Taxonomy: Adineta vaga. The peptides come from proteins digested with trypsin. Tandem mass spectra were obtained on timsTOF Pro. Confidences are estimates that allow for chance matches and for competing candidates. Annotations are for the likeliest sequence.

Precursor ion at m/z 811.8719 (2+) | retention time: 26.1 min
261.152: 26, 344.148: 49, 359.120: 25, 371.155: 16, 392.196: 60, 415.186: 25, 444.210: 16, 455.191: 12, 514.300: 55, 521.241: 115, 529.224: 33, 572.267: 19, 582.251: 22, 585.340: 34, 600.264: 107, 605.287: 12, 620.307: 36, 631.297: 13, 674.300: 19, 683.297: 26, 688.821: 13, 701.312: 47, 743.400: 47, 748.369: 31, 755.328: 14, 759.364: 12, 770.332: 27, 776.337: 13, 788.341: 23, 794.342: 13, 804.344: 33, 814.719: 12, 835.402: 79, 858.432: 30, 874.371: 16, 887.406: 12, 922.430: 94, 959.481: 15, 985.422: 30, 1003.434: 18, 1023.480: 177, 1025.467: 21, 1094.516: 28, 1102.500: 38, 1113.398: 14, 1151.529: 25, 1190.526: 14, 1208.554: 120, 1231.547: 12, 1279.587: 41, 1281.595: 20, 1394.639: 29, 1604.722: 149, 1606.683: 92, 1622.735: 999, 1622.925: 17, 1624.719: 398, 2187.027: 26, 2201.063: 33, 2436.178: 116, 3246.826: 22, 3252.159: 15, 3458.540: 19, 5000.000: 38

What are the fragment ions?
261.152 [y2], 344.148 [b3], 359.120 [int DDAG], 392.196 [y3], 415.186 [b4], 444.210 [int SQVE], 521.241 [y4], 529.224 [b6], 572.267 [a7], 582.251 [b7-H2O], 600.264 [b7], 620.307 [y5], 631.297 [y13-H2O^2], 683.297 [b8-H2O], 701.312 [b8], 748.369 [y6], 755.328 [y15^2], 770.332 [b9-H2O], 788.341 [b9], 835.402 [y7], 922.430 [y8], 985.422 [b11-H2O], 1003.434 [b11], 1023.480 [y9], 1094.516 [y10], 1102.500 [b12], 1151.529 [y11], 1208.554 [y12], 1231.547 [b13], 1279.587 [y13], 1394.639 [y14], 1622.735 [parent]

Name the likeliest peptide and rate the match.
  LDDAGGATSSQVEMNK - 99%

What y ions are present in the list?
y2, y3, y4, y5, y6, y7, y8, y9, y10, y11, y12, y13, y14 and y15.

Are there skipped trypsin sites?
No.

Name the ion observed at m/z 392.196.
m/z 392.196: y3, the last 3 residues (MNK), charge 1+.

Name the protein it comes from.
Myosin heavy chain (EDS130_LOCUS32064, A0A815FLX4, Adineta ricciae), residues 1149 to 1164; the same sequence is also encoded elsewhere (other genes: 10).